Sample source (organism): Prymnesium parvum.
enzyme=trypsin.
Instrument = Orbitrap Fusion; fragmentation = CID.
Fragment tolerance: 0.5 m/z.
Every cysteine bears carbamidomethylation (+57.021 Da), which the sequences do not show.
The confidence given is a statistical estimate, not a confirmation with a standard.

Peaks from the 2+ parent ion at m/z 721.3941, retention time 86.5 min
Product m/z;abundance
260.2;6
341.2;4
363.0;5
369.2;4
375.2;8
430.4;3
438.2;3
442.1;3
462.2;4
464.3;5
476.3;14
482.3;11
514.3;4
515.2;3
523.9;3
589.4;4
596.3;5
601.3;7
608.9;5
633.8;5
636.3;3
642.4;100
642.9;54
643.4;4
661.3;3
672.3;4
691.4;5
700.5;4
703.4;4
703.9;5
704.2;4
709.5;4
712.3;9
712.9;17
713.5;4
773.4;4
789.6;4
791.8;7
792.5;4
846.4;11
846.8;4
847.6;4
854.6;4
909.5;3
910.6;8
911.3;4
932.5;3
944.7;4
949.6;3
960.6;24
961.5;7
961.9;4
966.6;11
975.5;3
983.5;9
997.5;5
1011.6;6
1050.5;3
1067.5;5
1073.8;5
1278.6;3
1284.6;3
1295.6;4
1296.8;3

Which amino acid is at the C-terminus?
K = lysine.

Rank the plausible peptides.
SAPLLNGAELTDIK
Match confidence: high, 99%

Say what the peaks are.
[(260.2, "y2"), (341.2, "a4"), (369.2, "b4"), (375.2, "y3"), (464.3, "b5-H2O"), (476.3, "y4"), (482.3, "b5"), (589.4, "y5"), (596.3, "b6"), (636.3, "b7-NH3"), (642.4, "y12²⁺"), (700.5, "y6-H2O"), (712.3, "p-H2O²⁺"), (789.6, "y7"), (846.4, "y8"), (949.6, "b10-NH3"), (960.6, "y9"), (961.5, "y9+i"), (966.6, "b10"), (1050.5, "b11-NH3"), (1067.5, "b11"), (1278.6, "b13-NH3")]